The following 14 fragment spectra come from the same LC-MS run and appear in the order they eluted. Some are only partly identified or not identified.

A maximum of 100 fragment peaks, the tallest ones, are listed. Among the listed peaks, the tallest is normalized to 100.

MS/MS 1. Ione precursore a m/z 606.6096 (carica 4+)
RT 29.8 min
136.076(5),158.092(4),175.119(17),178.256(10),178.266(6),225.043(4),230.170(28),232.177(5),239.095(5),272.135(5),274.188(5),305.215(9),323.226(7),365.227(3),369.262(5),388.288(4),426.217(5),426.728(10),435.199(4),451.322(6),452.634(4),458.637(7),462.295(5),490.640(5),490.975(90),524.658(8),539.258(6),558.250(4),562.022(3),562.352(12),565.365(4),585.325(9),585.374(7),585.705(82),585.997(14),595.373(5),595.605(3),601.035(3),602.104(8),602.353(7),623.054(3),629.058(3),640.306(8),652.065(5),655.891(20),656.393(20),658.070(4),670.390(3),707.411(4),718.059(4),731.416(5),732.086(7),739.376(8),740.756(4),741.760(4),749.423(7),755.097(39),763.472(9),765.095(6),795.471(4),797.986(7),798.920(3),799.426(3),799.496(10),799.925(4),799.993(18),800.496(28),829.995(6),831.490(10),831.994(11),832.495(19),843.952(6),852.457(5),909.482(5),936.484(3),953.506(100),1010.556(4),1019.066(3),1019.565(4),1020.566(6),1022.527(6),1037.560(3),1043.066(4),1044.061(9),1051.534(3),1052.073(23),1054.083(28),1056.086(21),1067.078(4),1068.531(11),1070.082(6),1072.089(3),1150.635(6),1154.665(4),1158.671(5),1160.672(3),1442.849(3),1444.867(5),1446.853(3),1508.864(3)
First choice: (tmtpro)-K(tmtpro)GEK(tmtpro)N(deam)TIVTSYNR
Estimated probability: 99%
Lower-ranked matches: none in contention
Modified residues: a TMTpro tag on the N-terminus, a TMTpro tag on K1, a TMTpro tag on K4 and deamidation on N5
Fragment annotation:
* 136.076 = Y immonium
* 158.092 = y1-NH3
* 175.119 = y1
* 272.135 = y2-NH3
* 305.215 = tag ion
* 369.262 = b1^2
* 426.728 = y7^2
* 435.199 = y3-NH3
* 452.634 = b4^3
* 462.295 = b3^2
* 490.975 = b5^3
* 524.658 = b6^3
* 539.258 = y4
* 562.352 = b7^3
* 595.373 = b8^3
* 602.104 = p-H2O^4
* 602.353 = p-NH3^4
* 629.058 = b9^3
* 640.306 = y5
* 658.070 = b10^3
* 739.376 = y6
* 843.952 = y12^2
* 852.457 = y7
* 936.484 = y8-NH3
* 953.506 = y8
* 1068.531 = y9

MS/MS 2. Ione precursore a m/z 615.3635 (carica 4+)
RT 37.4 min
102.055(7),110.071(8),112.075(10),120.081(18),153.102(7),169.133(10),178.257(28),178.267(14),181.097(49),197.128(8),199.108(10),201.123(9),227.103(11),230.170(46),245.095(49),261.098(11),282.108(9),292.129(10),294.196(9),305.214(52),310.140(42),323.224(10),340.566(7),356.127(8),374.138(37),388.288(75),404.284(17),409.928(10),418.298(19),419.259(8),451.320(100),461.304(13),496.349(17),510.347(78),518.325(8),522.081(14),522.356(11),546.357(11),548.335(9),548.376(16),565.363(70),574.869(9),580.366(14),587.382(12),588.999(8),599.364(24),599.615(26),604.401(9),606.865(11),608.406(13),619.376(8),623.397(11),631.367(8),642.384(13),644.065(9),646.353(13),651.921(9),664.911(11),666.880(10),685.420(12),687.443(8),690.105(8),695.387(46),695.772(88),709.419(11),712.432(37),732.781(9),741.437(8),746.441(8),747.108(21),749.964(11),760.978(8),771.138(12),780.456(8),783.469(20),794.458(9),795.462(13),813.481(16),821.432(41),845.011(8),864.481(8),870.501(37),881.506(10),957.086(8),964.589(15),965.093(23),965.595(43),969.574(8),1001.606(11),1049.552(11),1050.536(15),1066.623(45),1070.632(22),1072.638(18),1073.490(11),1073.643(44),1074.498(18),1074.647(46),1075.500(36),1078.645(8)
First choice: M(ox)PEPGK(tmtpro)K(tmtpro)PVSAFNK(tmtpro)
Estimated probability: 85%
Lower-ranked matches: MP(ox)EPGK(tmtpro)K(tmtpro)PVSAFNK(tmtpro) 10%
Too few site-determining ions to place the modification firmly.
Modified residues: oxidation on M1, a TMTpro tag on K6, a TMTpro tag on K7 and a TMTpro tag on K14
Fragment annotation for the first candidate:
* 102.055 = E immonium
* 120.081 = F immonium
* 181.097 = b2-CH4SO
* 245.095 = b2
* 305.214 = tag ion
* 310.140 = b3-CH4SO
* 356.127 = b3-H2O
* 374.138 = b3
* 451.320 = y1
* 522.081 = y11^4
* 548.335 = y2-NH3
* 565.363 = y2
* 587.382 = internal PGK(tmtpro)
* 599.364 = p-CH4SO^4
* 599.615 = p-CH4SO^4+i
* 695.772 = y11^3
* 712.432 = y3
* 749.964 = y8^2
* 771.138 = y13^3
* 783.469 = y4
* 813.481 = internal PEPGK(tmtpro)
* 870.501 = y5
* 969.574 = y6
* 1066.623 = y7

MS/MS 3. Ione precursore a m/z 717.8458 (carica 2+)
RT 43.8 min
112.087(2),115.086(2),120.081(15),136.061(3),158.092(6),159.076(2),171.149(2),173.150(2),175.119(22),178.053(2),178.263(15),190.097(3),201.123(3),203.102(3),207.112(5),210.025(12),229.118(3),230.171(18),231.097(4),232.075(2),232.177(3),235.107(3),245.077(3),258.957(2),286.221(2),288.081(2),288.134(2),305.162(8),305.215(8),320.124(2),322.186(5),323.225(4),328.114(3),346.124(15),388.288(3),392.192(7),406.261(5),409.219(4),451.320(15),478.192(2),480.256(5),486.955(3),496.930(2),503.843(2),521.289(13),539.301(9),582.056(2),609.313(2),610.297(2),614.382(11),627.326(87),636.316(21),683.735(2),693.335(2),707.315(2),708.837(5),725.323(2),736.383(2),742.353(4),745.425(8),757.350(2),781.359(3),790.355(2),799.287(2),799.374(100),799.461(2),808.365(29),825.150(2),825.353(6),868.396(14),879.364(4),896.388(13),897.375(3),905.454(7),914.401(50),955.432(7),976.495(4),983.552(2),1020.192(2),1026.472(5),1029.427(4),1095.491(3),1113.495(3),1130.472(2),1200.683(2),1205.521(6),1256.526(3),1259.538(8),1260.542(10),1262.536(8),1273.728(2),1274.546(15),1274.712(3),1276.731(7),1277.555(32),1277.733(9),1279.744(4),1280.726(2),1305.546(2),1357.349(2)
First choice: (tmtpro)-TDN(deam)GDFASFR
Estimated probability: 99%
Lower-ranked matches: none in contention
Modified residues: a TMTpro tag on the N-terminus and deamidation on N3
Fragment annotation:
* 112.087 = R-NH3 immonium
* 120.081 = F immonium
* 158.092 = y1-NH3
* 159.076 = internal AS
* 175.119 = y1
* 207.112 = internal SF-CO
* 235.107 = internal SF
* 288.081 = internal DN(deam)G
* 305.162 = y2-NH3
* 305.215 = tag ion
* 320.124 = internal GDF
* 322.186 = y2
* 392.192 = y3-NH3
* 406.261 = b1
* 409.219 = y3
* 480.256 = y4
* 521.289 = b2
* 609.313 = y5-H2O
* 610.297 = y5-NH3
* 627.326 = y5
* 636.316 = b3
* 693.335 = b4
* 708.837 = p-H2O^2
* 725.323 = y6-NH3
* 742.353 = y6
* 781.359 = y7-H2O
* 790.355 = b5-H2O
* 799.374 = y7
* 808.365 = b5
* 896.388 = y8-H2O
* 897.375 = y8-NH3
* 914.401 = y8
* 955.432 = b6
* 1026.472 = b7
* 1029.427 = y9
* 1095.491 = b8-H2O
* 1113.495 = b8

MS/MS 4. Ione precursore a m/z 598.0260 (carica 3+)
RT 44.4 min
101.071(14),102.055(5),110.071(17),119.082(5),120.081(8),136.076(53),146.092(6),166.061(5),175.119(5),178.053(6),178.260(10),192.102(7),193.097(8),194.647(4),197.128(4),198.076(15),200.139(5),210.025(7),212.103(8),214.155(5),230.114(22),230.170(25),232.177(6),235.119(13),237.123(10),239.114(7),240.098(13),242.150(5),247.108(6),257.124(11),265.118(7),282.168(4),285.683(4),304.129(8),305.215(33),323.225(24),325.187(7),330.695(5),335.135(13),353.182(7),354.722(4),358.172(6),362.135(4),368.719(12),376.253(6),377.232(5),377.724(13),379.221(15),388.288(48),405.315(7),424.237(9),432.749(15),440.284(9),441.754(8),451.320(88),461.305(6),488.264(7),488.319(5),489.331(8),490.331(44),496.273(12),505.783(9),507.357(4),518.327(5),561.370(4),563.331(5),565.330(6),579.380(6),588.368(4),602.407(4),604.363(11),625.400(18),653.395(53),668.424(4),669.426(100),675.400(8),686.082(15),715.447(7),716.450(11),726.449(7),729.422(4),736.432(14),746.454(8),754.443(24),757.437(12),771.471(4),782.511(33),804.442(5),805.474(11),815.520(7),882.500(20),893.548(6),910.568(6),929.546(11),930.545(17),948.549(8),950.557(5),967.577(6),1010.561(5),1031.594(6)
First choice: K(tmtpro)GYTQQLAFK(tmtpro)
Estimated probability: 90%
Lower-ranked matches: none in contention
Modified residues: a TMTpro tag on K1 and a TMTpro tag on K10
Fragment annotation:
* 101.071 = Q immonium
* 120.081 = F immonium
* 136.076 = Y immonium
* 212.103 = internal TQ-H2O
* 214.155 = internal QL-CO
* 230.114 = internal TQ
* 237.123 = internal YT-CO
* 242.150 = internal QL
* 247.108 = internal YT-H2O
* 257.124 = internal QQ
* 265.118 = internal YT
* 305.215 = tag ion
* 358.172 = internal TQQ
* 368.719 = b4-H2O^2
* 377.724 = b4^2
* 405.315 = a1
* 432.749 = b5-H2O^2
* 441.754 = b5^2
* 451.320 = y1
* 490.331 = b2
* 505.783 = b6^2
* 625.400 = a3
* 653.395 = b3
* 669.426 = y3
* 726.449 = a4
* 736.432 = b4-H2O
* 754.443 = b4
* 782.511 = y4
* 882.500 = b5
* 893.548 = y5-NH3
* 910.568 = y5
* 1010.561 = b6

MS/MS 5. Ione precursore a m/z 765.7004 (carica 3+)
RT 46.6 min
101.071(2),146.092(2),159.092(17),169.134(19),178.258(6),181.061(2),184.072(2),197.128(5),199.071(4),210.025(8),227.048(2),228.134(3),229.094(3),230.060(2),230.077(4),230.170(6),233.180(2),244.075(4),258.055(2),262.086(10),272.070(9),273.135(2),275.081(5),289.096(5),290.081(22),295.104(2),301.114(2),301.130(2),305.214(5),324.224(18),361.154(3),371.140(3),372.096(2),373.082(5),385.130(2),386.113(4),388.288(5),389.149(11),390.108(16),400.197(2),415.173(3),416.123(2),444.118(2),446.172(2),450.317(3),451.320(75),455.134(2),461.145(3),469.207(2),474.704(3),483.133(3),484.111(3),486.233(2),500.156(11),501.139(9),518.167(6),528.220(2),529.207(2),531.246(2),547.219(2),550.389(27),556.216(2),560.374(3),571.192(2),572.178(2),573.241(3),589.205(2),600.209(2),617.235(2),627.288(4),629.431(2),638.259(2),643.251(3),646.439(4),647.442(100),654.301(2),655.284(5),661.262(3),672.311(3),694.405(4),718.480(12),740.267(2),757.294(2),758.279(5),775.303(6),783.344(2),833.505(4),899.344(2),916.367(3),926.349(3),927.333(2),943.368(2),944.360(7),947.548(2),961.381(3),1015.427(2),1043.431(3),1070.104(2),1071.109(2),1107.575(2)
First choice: C(cam)EVGTNNWVQC(cam)NDAPVK(tmtpro)
Estimated probability: 99%
Lower-ranked matches: none in contention
Modified residues: carbamidomethylation on C1, carbamidomethylation on C11 and a TMTpro tag on K17
Fragment annotation:
* 101.071 = Q immonium
* 159.092 = W immonium
* 169.134 = internal PV-CO
* 197.128 = internal PV
* 228.134 = internal VQ
* 229.094 = internal NN
* 230.077 = internal ND
* 262.086 = a2
* 272.070 = b2-H2O
* 273.135 = internal NW-CO
* 275.081 = internal C(cam)N
* 289.096 = internal QC(cam)
* 290.081 = b2
* 301.114 = internal NDA
* 301.130 = internal NW
* 305.214 = tag ion
* 324.224 = y3^2
* 361.154 = a3
* 371.140 = b3-H2O
* 389.149 = b3
* 390.108 = internal C(cam)ND
* 400.197 = internal NWV
* 415.173 = internal NNW
* 446.172 = b4
* 451.320 = y1
* 461.145 = internal C(cam)NDA
* 518.167 = internal QC(cam)ND
* 529.207 = b5-H2O
* 547.219 = b5
* 550.389 = y2
* 629.431 = y3-H2O
* 643.251 = b6-H2O
* 647.442 = y3
* 661.262 = b6
* 718.480 = y4
* 757.294 = b7-H2O
* 758.279 = b7-NH3
* 775.303 = b7
* 833.505 = y5
* 943.368 = b8-H2O
* 944.360 = b8-NH3
* 947.548 = y6
* 961.381 = b8
* 1043.431 = b9-NH3
* 1107.575 = y7

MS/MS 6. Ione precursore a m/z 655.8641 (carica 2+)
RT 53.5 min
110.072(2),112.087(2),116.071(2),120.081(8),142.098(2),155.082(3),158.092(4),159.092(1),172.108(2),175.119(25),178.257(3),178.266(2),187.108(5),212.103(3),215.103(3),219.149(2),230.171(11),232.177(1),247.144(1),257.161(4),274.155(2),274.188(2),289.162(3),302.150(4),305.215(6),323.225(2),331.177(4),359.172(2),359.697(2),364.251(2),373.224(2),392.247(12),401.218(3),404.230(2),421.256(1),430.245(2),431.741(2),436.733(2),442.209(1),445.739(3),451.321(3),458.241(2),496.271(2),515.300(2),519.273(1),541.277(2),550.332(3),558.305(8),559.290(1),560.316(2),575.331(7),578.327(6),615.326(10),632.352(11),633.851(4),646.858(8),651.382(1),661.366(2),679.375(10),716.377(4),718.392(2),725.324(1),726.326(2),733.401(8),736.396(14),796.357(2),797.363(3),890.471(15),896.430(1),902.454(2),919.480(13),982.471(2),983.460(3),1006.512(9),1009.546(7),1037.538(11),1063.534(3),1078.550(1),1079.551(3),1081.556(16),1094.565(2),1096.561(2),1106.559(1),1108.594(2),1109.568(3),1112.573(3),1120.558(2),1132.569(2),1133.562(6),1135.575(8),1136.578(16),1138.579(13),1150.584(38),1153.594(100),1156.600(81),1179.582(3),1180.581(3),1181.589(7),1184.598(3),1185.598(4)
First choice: (tmtpro)-SWTGPGFVR
Estimated probability: 99%
Lower-ranked matches: none in contention
Modified residues: a TMTpro tag on the N-terminus
Fragment annotation:
* 112.087 = R-NH3 immonium
* 120.081 = F immonium
* 158.092 = y1-NH3
* 159.092 = W immonium
* 175.119 = y1
* 212.103 = internal GPG
* 257.161 = y2-NH3
* 274.188 = y2
* 302.150 = internal PGF
* 305.215 = tag ion
* 359.172 = internal GPGF
* 364.251 = a1
* 392.247 = b1
* 401.218 = internal PGFV
* 404.230 = y3-NH3
* 421.256 = y3
* 442.209 = internal WTGP
* 550.332 = a2
* 558.305 = y5-NH3
* 560.316 = b2-H2O
* 575.331 = y5
* 578.327 = b2
* 615.326 = y6-NH3
* 632.352 = y6
* 646.858 = p-H2O^2
* 651.382 = a3
* 661.366 = b3-H2O
* 679.375 = b3
* 716.377 = y7-NH3
* 718.392 = b4-H2O
* 733.401 = y7
* 736.396 = b4
* 890.471 = b6
* 902.454 = y8-NH3
* 919.480 = y8
* 1009.546 = a7
* 1037.538 = b7

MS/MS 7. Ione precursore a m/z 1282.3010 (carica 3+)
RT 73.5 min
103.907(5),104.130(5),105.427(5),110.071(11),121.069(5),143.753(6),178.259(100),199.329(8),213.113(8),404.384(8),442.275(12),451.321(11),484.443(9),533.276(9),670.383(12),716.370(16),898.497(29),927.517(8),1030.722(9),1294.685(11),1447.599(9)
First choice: (tmtpro)-HIDIDPNNAHILDGNAADLQAEC(cam)DAFEEK(tmtpro) as its M+1 isotope
Estimated probability: 85%
Lower-ranked matches: something else 15%
Modified residues: a TMTpro tag on the N-terminus, carbamidomethylation on C23 and a TMTpro tag on K29
Fragment annotation:
* 110.071 = H immonium
* 442.275 = b1
* 451.321 = y1
* 670.383 = b3
* 716.370 = b10^2
* 898.497 = b5
* 927.517 = y5
* 1294.685 = b9

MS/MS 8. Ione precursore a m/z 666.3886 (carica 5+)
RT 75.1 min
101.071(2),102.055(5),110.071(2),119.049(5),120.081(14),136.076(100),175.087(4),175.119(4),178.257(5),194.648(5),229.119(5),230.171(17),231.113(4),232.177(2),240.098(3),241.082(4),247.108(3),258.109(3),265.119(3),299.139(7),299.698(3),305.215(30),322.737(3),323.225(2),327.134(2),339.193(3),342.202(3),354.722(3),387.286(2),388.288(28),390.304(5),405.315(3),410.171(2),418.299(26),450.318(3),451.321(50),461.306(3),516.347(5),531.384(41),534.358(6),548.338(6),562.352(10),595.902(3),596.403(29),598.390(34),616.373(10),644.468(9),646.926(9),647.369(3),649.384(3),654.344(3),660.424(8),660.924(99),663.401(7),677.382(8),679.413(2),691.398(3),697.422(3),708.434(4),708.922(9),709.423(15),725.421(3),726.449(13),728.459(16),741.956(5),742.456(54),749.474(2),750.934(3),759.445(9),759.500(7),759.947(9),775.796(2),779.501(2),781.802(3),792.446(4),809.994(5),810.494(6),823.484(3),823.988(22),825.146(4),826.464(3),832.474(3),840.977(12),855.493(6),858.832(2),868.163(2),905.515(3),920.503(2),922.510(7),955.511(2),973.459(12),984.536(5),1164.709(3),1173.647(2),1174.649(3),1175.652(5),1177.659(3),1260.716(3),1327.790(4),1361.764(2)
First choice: (tmtpro)-IIIDK(tmtpro)EYYYTK(tmtpro)EEQFK(tmtpro) as its M+1 isotope
Estimated probability: 99%
Lower-ranked matches: none in contention
Modified residues: a TMTpro tag on the N-terminus, a TMTpro tag on K5, a TMTpro tag on K11 and a TMTpro tag on K16
Fragment annotation:
* 101.071 = Q immonium
* 102.055 = E immonium
* 120.081 = F immonium
* 136.076 = Y immonium
* 229.119 = internal ID
* 240.098 = internal EQ-H2O
* 247.108 = internal YT-H2O
* 258.109 = internal EQ
* 265.119 = internal YT
* 299.139 = internal YY-CO
* 299.698 = y2^2
* 305.215 = tag ion
* 327.134 = internal YY
* 342.202 = internal IID
* 390.304 = a1
* 418.299 = b1
* 451.321 = y1
* 516.347 = internal TK(tmtpro)-H2O
* 531.384 = b2
* 534.358 = internal TK(tmtpro)
* 548.338 = internal DK(tmtpro)
* 562.352 = internal K(tmtpro)E
* 596.403 = b5^2
* 598.390 = y2
* 644.468 = b3
* 660.924 = b6^2
* 663.401 = internal TK(tmtpro)E
* 677.382 = internal DK(tmtpro)E
* 679.413 = internal YTK(tmtpro)-H2O
* 691.398 = internal K(tmtpro)EE
* 697.422 = internal YTK(tmtpro)
* 708.434 = y3-H2O
* 708.922 = y6^2
* 709.423 = y3-NH3
* 725.421 = internal K(tmtpro)EY
* 726.449 = y3
* 742.456 = b7^2
* 750.934 = y7-NH3^2
* 759.445 = y7^2
* 759.500 = b4
* 759.947 = y7^2+i
* 781.802 = b11^3
* 792.446 = internal TK(tmtpro)EE
* 823.988 = b8^2
* 826.464 = internal YTK(tmtpro)E
* 840.977 = y8^2
* 855.493 = y4
* 905.515 = b9^2
* 922.510 = y9^2
* 984.536 = y5

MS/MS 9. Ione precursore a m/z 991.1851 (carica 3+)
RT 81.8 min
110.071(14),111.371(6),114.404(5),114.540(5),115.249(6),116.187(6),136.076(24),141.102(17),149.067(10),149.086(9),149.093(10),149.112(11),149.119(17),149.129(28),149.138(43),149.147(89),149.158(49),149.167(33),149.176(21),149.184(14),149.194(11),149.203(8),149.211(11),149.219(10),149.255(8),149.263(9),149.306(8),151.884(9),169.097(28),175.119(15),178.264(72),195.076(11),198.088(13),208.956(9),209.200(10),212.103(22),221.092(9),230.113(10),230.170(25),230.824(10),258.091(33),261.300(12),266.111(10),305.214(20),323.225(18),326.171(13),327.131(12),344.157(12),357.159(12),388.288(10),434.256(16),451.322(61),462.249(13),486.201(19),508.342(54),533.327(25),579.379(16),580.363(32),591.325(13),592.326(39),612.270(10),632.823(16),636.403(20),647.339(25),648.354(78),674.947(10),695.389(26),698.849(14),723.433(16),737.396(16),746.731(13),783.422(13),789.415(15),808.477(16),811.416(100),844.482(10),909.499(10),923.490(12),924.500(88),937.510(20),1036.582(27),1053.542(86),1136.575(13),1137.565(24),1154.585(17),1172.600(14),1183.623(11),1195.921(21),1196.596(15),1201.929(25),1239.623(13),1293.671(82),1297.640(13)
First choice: (tmtpro)-EVDYLETQNPALPC(cam)VELDEK(tmtpro) as its M+1 isotope
Estimated probability: 99%
Lower-ranked matches: none in contention
Modified residues: a TMTpro tag on the N-terminus, carbamidomethylation on C14 and a TMTpro tag on K20
Fragment annotation:
* 136.076 = Y immonium
* 305.214 = tag ion
* 344.157 = internal TQN
* 357.159 = internal PC(cam)V
* 434.256 = b1
* 451.322 = y1
* 486.201 = internal PC(cam)VE
* 533.327 = b2
* 580.363 = y2
* 647.339 = y8^2
* 648.354 = b3
* 695.389 = y3
* 783.422 = a4
* 808.477 = y4
* 811.416 = b4
* 924.500 = b5
* 937.510 = y5
* 1036.582 = y6
* 1053.542 = b6
* 1136.575 = b7-H2O
* 1154.585 = b7
* 1293.671 = y8

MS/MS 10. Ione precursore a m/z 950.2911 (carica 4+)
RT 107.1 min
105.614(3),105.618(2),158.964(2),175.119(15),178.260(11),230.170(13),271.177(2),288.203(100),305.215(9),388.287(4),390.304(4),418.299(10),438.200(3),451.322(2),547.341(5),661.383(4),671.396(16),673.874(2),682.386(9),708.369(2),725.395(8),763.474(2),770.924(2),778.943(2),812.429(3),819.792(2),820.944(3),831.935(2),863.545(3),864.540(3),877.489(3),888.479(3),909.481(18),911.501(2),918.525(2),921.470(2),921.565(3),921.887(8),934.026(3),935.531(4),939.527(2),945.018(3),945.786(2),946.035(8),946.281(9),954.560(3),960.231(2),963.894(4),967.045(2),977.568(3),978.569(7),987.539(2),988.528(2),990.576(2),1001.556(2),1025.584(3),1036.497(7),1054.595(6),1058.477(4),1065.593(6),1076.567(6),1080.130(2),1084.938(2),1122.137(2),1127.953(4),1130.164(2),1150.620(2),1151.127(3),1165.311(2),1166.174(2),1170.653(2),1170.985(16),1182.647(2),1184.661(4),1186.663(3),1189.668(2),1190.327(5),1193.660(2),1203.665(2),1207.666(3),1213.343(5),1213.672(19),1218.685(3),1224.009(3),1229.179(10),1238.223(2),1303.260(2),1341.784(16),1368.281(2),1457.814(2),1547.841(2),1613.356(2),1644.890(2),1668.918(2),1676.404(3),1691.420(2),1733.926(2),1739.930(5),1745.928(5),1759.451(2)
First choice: unidentified

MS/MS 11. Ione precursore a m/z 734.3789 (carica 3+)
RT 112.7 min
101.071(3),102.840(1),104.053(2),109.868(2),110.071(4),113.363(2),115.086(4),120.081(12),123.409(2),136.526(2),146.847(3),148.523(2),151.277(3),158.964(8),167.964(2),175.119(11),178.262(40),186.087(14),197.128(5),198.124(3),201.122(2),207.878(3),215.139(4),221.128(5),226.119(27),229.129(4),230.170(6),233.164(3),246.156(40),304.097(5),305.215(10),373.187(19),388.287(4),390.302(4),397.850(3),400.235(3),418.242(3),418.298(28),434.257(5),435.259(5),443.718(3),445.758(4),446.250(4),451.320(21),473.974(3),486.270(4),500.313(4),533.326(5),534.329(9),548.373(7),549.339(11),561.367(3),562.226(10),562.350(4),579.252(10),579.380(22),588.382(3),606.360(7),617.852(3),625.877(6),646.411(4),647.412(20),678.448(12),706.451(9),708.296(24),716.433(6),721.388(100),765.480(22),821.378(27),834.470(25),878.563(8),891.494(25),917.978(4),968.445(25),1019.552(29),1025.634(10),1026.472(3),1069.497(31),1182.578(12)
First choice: (tmtpro)-LMGDLGQLTFLEW(diox)DAR
Estimated probability: 90%
Lower-ranked matches: none in contention
Modified residues: a TMTpro tag on the N-terminus and dioxidation on W13
Fragment annotation:
* 101.071 = Q immonium
* 104.053 = M immonium
* 120.081 = F immonium
* 175.119 = y1
* 186.087 = internal GQ
* 197.128 = internal LT-H2O
* 215.139 = internal LT
* 229.129 = y2-NH3
* 246.156 = y2
* 304.097 = internal MGD
* 305.215 = tag ion
* 390.302 = a1
* 418.298 = b1
* 549.339 = b2
* 562.226 = y4-NH3
* 579.252 = y4
* 606.360 = b3
* 708.296 = y5
* 721.388 = b4
* 821.378 = y6
* 834.470 = b5
* 891.494 = b6
* 968.445 = y7
* 1019.552 = b7
* 1069.497 = y8
* 1182.578 = y9

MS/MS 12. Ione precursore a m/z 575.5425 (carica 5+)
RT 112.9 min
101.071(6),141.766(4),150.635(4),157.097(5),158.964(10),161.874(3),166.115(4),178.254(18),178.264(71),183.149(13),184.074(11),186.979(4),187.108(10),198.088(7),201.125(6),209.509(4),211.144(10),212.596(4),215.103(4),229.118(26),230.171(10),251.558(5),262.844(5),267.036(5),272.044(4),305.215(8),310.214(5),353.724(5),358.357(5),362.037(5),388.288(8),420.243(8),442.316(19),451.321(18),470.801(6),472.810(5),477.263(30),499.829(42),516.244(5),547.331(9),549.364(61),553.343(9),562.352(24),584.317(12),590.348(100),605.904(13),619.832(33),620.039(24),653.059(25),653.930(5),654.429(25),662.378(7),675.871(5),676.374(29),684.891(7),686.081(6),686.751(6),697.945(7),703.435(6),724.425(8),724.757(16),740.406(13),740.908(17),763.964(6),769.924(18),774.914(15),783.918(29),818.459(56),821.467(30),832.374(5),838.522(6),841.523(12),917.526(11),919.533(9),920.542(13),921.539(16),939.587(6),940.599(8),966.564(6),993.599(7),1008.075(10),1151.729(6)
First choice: (tmtpro)-DGLLDVVEALQSPLVDK(tmtpro)K(tmtpro) with a sodium ion in place of a proton (+21.982 Da) (unlocalised)
Estimated probability: 90%
Lower-ranked matches: none in contention
Fragment annotation:
* 101.071 = Q immonium
* 183.149 = internal PL-CO
* 187.108 = internal DV-CO
* 201.125 = internal LD-CO
* 211.144 = internal PL
* 215.103 = internal DV
* 229.118 = internal LD
* 305.215 = tag ion
* 310.214 = internal PLV
* 420.243 = b1
* 442.316 = y2^2
* 451.321 = y1
* 477.263 = b2
* 499.829 = y3^2
* 549.364 = y4^2
* 562.352 = a3
* 590.348 = b3
* 605.904 = y5^2
* 620.039 = y11^3
* 653.059 = y12^3
* 654.429 = y6^2
* 686.081 = y13^3
* 697.945 = y7^2
* 703.435 = b4
* 724.425 = y14^3
* 724.757 = y14^3+i
* 818.459 = b5
* 917.526 = b6
* 920.542 = y11-H2O^2

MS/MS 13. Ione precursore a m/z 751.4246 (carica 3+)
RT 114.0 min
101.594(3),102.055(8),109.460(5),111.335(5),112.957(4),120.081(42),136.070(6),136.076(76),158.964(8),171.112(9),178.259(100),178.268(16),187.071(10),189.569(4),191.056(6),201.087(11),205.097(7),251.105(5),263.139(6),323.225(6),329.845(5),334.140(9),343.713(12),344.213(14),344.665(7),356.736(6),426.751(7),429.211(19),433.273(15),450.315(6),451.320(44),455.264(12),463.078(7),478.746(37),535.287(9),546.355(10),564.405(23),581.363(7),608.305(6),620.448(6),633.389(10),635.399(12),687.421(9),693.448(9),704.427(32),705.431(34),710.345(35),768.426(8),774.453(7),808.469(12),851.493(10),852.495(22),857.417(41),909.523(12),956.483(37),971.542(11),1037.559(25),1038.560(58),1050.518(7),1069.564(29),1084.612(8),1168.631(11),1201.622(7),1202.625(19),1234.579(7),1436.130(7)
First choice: (tmtpro)-GM(diox)GGAFVLVLYDEIK(tmtpro)
Estimated probability: 85%
Lower-ranked matches: something else 15%
Modified residues: a TMTpro tag on the N-terminus, dioxidation on M2 and a TMTpro tag on K15
Fragment annotation:
* 102.055 = E immonium
* 120.081 = F immonium
* 136.076 = Y immonium
* 451.320 = y1
* 564.405 = y2
* 693.448 = y3
* 710.345 = b5
* 808.469 = y4
* 857.417 = b6
* 956.483 = b7
* 971.542 = y5
* 1069.564 = b8
* 1084.612 = y6
* 1168.631 = b9

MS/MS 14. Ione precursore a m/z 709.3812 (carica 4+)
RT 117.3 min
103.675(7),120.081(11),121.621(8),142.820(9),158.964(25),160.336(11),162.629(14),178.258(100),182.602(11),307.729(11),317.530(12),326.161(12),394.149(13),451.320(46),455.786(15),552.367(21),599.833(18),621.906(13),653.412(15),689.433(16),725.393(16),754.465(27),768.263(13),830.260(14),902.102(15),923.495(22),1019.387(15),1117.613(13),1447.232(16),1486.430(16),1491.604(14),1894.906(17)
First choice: (tmtpro)-VVWSM(ox)VAENLEEC(cam)IVTTTK(tmtpro) as its M+1 isotope
Estimated probability: 85%
Lower-ranked matches: something else 15%
Modified residues: a TMTpro tag on the N-terminus, oxidation on M5, carbamidomethylation on C13 and a TMTpro tag on K19
Fragment annotation:
* 451.320 = y1
* 552.367 = y2
* 653.412 = y3
* 689.433 = b3
* 754.465 = y4
* 923.495 = b5

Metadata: This sample is of Mus musculus origin. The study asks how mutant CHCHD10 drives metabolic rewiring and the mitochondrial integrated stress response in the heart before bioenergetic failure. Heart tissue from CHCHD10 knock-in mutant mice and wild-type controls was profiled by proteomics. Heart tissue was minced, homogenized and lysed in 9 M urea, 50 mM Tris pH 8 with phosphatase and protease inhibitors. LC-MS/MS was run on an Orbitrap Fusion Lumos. Conditions of this sample: material: heart. The proteins were cleaved with trypsin. The spectra come from Orbitrap Fusion Lumos, and fragmentation was by HCD.